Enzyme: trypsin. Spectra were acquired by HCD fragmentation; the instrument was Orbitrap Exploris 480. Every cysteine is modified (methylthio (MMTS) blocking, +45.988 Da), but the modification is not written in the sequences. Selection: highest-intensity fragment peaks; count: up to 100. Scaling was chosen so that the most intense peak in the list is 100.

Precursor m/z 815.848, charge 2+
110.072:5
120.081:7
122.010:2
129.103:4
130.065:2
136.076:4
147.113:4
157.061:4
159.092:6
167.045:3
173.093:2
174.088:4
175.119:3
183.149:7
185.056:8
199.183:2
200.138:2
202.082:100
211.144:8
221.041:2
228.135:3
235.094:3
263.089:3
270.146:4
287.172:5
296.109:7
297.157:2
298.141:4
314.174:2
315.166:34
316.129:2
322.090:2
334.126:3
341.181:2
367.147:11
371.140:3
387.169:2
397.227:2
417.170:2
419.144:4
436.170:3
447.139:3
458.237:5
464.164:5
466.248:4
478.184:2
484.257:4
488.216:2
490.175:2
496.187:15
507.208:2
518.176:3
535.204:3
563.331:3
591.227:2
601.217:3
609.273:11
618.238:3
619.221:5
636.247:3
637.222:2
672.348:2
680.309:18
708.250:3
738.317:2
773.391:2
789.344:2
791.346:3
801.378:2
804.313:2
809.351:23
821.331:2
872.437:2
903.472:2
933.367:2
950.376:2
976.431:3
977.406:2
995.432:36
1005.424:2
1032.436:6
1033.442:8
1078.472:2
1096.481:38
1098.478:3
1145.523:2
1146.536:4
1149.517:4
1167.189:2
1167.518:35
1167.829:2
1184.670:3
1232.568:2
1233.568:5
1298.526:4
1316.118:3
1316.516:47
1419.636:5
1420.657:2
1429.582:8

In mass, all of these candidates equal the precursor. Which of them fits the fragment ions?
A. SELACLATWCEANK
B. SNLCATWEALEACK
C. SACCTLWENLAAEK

Choice B, SNLCATWEALEACK. Counting the matched b and y ions gives 1 for A, 16 for B and 1 for C.

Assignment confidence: 99%
Peaks accounted for: 129.103 is y1-H2O, 147.113 is y1, 159.092 is W immonium, 173.093 is internal-AT, 174.088 is a2, 185.056 is b2-NH3, 200.138 is internal-NL-CO, 202.082 is b2, 221.041 is internal-CA, 228.135 is internal-NL, 235.094 is internal-LC-CO, 263.089 is internal-LC, 287.172 is a3, 296.109 is y2, 297.157 is b3-H2O, 298.141 is b3-NH3, 314.174 is internal-EAL, 315.166 is b3, 316.129 is internal-WE, 322.090 is internal-CAT, 334.126 is internal-LCA, 367.147 is y3, 387.169 is internal-WEA, 436.170 is a4, 447.139 is b4-NH3, 464.164 is b4, 478.184 is y4-H2O, 488.216 is internal-ATWE, 496.187 is y4, 507.208 is a5, 518.176 is b5-NH3, 535.204 is b5, 609.273 is y5, 618.238 is b6-H2O, 619.221 is b6-NH3, 636.247 is b6, 680.309 is y6, 791.346 is y7-H2O, 804.313 is b7-H2O, 809.351 is y7, 933.367 is b8-H2O, 995.432 is y8, 1078.472 is y9-H2O, 1096.481 is y9, 1149.517 is y10-H2O, 1167.518 is y10, 1316.516 is y11